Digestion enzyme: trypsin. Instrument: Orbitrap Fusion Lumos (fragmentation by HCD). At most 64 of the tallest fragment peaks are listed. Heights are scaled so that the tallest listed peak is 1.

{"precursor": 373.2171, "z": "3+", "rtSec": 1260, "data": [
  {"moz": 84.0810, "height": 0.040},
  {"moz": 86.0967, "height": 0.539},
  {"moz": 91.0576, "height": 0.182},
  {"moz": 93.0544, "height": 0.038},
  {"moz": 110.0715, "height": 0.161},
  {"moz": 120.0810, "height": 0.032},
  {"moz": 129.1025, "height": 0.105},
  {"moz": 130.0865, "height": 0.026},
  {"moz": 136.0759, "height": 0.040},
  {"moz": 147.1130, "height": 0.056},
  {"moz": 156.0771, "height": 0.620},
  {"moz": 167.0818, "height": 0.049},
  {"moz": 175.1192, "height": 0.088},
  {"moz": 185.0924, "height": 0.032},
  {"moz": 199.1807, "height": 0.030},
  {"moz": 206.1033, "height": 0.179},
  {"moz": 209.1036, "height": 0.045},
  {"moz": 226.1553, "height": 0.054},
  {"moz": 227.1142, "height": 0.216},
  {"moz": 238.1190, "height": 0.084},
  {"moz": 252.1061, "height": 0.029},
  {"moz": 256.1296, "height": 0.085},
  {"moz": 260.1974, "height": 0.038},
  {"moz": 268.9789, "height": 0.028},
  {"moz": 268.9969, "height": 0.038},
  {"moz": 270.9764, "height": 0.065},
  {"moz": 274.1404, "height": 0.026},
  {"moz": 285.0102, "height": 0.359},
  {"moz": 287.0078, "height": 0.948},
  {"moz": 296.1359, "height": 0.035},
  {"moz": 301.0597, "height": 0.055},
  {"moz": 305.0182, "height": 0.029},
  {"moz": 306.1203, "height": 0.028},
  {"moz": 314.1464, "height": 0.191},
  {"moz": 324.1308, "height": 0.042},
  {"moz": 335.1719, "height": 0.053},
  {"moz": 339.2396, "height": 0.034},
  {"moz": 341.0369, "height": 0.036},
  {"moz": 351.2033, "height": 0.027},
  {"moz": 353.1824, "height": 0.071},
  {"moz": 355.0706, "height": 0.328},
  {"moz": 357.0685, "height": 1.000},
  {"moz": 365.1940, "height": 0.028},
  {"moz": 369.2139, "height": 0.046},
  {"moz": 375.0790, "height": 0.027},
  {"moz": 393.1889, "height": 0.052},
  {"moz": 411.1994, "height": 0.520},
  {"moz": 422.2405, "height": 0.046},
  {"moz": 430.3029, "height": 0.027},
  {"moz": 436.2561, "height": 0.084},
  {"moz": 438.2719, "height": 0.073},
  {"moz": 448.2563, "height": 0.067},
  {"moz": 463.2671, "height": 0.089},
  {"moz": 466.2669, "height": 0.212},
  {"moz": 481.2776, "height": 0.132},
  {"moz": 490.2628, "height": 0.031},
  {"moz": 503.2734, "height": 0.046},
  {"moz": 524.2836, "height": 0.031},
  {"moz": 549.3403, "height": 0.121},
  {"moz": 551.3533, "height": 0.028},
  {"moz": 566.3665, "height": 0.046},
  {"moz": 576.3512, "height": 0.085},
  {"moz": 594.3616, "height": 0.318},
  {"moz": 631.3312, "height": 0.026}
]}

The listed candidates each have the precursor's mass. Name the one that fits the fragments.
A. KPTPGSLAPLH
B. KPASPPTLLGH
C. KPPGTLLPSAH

C, i.e. KPPGTLLPSAH. Count of matched b and y ions: 3 for A, 3 for B and 9 for C.

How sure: 0.99
Fragment assignments: 156.0771 = y1; 227.1142 = y2; 314.1464 = y3; 411.1994 = y4; 206.1033 = y4²⁺; 524.2836 = y5; 226.1553 = b2; 481.2776 = b5; 594.3616 = b6; 209.1036 = y2-H2O; 296.1359 = y3-H2O; 393.1889 = y4-H2O; 463.2671 = b5-H2O; 576.3512 = b6-H2O; 566.3665 = a6; 238.1190 = int PGT-H2O; 256.1296 = int PGT; 353.1824 = int PPGT; 369.2139 = int PGTL; 466.2669 = int PPGTL; 84.0810 = K-NH3 immonium; 86.0967 = L/I immonium; 110.0715 = H immonium